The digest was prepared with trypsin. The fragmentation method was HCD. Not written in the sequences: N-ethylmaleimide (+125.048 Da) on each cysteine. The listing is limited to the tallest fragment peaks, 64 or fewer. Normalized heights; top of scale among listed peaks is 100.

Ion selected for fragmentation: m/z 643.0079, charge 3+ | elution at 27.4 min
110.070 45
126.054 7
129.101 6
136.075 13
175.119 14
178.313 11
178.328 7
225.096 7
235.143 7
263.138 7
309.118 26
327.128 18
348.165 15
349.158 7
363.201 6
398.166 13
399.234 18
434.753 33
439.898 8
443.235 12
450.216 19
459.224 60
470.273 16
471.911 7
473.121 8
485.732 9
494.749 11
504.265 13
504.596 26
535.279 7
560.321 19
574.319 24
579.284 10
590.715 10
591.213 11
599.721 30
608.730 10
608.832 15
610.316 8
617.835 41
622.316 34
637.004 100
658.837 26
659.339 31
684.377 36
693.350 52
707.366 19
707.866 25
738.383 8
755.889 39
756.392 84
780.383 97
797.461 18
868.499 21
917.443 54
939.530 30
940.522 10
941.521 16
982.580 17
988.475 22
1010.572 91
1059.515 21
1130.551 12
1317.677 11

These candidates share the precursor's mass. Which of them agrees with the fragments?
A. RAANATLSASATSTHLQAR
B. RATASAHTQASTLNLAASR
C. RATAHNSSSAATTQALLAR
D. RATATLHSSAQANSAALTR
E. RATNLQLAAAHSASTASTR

Best fit: E
Counting the matched b and y ions gives 2 for A, 1 for B, 1 for C, 1 for D and 22 for E.

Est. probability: 0.99
Interpreted peaks:
ion	m/z
H immonium	110.07
y1	175.12
int HS	225.10
y3	363.20
b7^2	399.23
b8^2	434.75
b4	443.24
y9-H2O^2	450.22
y9^2	459.22
b9^2	470.27
y5	535.28
b11^2	574.32
b12-H2O^2	608.83
b12^2	617.84
y6	622.32
precursor-H2O^3	637.00
b6	684.38
y7	693.35
b15-H2O^2	738.38
y8	780.38
b7	797.46
b8	868.50
y9	917.44
b9	939.53
a10	982.58
y10	988.48
b10	1010.57
y11	1059.52
y12	1130.55